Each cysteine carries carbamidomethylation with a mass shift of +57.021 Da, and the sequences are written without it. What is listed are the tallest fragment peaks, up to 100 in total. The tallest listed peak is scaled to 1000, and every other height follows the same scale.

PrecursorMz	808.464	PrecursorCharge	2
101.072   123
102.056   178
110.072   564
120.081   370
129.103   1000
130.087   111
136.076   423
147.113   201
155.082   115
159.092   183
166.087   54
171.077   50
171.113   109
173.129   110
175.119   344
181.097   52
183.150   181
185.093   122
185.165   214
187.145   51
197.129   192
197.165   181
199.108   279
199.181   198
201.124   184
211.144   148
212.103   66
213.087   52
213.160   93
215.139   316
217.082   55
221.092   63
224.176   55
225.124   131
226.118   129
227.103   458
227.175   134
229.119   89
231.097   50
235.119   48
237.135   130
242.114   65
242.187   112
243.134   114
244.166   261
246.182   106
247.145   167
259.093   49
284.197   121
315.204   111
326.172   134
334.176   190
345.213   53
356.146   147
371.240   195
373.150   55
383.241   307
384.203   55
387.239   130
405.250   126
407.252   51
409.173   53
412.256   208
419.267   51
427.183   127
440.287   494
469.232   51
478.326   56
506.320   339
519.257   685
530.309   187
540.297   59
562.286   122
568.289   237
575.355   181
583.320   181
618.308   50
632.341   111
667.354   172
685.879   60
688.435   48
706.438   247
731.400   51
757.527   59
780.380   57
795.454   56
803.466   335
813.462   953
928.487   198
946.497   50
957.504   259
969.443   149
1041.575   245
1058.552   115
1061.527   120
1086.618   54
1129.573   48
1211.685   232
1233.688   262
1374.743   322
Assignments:
129.103	y1-18
813.462	y7
110.072	imm(H)
136.076	imm(Y)
120.081	imm(F)
803.466	b7
1374.743	y12
383.241	y3
1233.688	b11
1041.575	y9
568.289	internal PSVFH
1211.685	y11
147.113	y1
928.487	y8
334.176	internal LYG
530.309	y4
575.355	b5
667.354	internal PSVFHV
326.172	internal LDP
387.239	b3-18
405.250	b3
284.197	internal GLL
242.187	b2
130.087	y1-17
246.182	y2
685.879	b12^2
795.454	y7-18
224.176	b2-18
384.203	internal VFH
1086.618	b10
688.435	b6
Sequence: KLYGLLDPSVFHVK, 0.99
Calculated mass: 1614.9134 Da
Share of listed intensity explained: 43%
Backbone bonds with an ion: 9 of 13
Protein: Nucleolar complex protein 4 homolog (NOC4L, Q9BVI4)
Order not shown by the fragments: K1-L2, G4-L5, P8-V10

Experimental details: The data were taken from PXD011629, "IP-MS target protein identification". The peptides come from proteins digested with trypsin. Fragmentation method: HCD.